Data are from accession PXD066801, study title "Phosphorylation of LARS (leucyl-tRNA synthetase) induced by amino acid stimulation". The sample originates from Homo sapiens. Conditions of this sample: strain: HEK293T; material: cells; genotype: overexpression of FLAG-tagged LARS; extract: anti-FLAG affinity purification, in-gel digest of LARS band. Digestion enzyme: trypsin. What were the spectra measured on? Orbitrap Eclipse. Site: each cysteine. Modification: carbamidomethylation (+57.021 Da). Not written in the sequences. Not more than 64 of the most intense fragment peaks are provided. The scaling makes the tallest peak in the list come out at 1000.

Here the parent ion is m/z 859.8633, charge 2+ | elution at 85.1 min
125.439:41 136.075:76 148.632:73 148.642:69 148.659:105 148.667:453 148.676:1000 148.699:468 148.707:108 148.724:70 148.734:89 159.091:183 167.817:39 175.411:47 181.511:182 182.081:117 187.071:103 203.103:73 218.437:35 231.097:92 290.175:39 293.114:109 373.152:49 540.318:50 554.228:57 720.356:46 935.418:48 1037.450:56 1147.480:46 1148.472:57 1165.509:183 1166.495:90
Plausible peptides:
* TEFKVDSDDQWGEY | 0.90
Modifications: none; Share of listed intensity explained: 27%; Bonds covered: 5 of 13; Protein: Basigin (BSG, P35613); Position in protein: 188-201; Neutral mass: 1717.712 Da; Termini: one end was not made by the enzyme; Residues the ladder does not order: T1-E2, F3-D6, S7-D9, W11-E13
Marked peaks: 136.08: Y immonium; 159.09: W immonium; 182.08: y1; 203.10: a2; 231.10: b2; 293.11: y2-H2O; 373.15: int WGE; 554.23: y4; 720.36: b6; 1037.45: b9; 1147.48: b10-H2O; 1148.47: b10-NH3; 1165.51: b10